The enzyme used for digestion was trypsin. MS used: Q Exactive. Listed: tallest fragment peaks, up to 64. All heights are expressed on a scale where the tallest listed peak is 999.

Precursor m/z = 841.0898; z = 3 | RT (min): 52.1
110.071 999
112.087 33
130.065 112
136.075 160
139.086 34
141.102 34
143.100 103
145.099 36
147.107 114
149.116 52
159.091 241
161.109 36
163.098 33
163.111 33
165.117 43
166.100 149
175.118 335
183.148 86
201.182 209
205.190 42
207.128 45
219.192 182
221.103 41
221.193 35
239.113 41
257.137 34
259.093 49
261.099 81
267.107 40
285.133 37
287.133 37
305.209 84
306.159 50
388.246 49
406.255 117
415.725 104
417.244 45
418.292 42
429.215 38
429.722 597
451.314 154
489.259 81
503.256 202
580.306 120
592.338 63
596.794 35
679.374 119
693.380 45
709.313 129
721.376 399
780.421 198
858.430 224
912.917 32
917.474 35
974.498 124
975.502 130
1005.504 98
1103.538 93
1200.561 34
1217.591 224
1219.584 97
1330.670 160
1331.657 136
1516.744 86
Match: no confident match